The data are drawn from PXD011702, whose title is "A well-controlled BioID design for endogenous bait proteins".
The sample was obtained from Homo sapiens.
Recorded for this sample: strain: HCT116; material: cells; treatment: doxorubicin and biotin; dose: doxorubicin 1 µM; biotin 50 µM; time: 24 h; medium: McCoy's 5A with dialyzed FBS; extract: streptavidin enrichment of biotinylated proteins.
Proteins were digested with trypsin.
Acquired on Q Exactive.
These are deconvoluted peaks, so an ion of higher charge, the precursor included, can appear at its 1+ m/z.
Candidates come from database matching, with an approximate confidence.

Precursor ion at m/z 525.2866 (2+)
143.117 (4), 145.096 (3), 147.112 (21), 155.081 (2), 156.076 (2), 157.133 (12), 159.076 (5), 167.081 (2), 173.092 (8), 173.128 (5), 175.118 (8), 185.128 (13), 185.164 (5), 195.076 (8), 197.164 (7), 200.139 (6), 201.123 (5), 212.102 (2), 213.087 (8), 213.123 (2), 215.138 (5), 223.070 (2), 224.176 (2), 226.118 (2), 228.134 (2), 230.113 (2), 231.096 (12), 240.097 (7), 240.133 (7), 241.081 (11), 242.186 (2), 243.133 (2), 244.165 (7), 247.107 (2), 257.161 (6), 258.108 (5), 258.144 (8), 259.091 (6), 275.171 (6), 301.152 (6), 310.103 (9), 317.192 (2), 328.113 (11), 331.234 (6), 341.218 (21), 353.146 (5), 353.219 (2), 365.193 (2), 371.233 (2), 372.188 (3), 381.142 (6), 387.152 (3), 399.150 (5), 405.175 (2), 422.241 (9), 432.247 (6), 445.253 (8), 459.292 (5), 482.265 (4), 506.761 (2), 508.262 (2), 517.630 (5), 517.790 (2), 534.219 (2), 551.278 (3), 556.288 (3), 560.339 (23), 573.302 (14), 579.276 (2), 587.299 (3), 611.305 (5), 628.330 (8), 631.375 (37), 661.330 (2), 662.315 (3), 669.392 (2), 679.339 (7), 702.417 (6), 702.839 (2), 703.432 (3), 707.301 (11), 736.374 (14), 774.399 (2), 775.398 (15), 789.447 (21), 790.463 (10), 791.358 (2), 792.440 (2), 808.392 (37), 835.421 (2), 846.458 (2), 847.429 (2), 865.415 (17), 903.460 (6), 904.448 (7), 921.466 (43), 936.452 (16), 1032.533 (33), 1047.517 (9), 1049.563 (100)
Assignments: y1 +K = 147.112, y2 +Q = 275.171, y3 +F = 422.241, y4 +E = 551.278, y5 +Q = 679.339, y6 +E = 808.392, y7 +L = 921.466, b2 +KL = 242.186, b3 +E = 371.233, b5 +QE = 628.330, b6 +F = 775.398, b7 +Q = 903.460, y2-H2O = 257.161, y2-NH3 = 258.144, y5-H2O = 661.330, y5-NH3 = 662.315, y6-NH3 = 791.358, y7-NH3 = 904.448, b2-H2O = 224.176, b3-H2O = 353.219, b4-NH3 = 482.265, b5-NH3 = 611.305, prec = 1049.563, int EQE = 387.152, int QEF = 405.175, int EQEF = 534.219
Putative IDs:
#1 KLEQEFQK, almost certain
PTMs: none | Precursor mass error: +3.2 ppm | Species: Homo sapiens | Measured neutral mass: 1048.559 Da | Order taken from the database: none